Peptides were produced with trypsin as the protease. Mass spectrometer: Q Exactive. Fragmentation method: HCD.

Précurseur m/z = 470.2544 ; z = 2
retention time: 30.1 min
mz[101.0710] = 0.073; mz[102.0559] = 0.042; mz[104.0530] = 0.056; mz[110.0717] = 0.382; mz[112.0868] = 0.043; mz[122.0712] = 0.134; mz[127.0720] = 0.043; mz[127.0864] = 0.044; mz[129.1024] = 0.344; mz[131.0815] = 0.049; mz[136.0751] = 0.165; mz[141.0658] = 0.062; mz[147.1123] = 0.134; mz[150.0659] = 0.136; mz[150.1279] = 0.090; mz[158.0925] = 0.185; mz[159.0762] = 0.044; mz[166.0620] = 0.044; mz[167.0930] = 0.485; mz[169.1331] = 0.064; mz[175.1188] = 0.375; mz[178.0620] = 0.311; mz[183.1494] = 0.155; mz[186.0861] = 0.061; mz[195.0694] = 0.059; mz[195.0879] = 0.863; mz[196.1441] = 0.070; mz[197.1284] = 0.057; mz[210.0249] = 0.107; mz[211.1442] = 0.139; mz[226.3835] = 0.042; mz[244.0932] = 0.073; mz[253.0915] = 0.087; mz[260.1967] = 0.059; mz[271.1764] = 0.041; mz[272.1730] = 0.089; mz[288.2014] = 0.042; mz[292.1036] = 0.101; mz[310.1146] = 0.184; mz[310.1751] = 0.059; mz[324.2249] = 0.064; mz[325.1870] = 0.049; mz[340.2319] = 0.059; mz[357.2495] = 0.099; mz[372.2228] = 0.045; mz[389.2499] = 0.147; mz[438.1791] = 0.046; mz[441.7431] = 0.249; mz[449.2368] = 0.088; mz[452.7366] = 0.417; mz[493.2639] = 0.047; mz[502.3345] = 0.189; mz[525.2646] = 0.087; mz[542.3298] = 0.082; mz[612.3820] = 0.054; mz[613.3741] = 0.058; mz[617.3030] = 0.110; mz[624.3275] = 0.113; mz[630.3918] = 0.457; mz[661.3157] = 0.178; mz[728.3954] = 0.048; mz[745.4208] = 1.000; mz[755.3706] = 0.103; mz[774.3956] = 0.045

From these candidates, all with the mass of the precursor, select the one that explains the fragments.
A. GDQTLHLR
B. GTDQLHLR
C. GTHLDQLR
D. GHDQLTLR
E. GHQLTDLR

Final answer: D, GHDQLTLR. Matched b and y ions by option: 3 for A, 4 for B, 4 for C, 9 for D and 5 for E.

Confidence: 99%
Peak annotations: 175.12 = y1 +R; 288.20 = y2 +L; 389.25 = y3 +T; 502.33 = y4 +L; 630.39 = y5 +Q; 745.42 = y6 +D; 441.74 = y7 2+ +H; 195.09 = b2 +GH; 310.11 = b3 +D; 158.09 = y1-NH3; 271.18 = y2-NH3; 372.22 = y3-NH3; 612.38 = y5-H2O; 728.40 = y6-NH3; 292.10 = b3-H2O; 167.09 = a2; 244.09 = internal-DQ; 253.09 = internal-HD; 101.07 = Q immonium; 110.07 = H immonium; 112.09 = R-NH3 immonium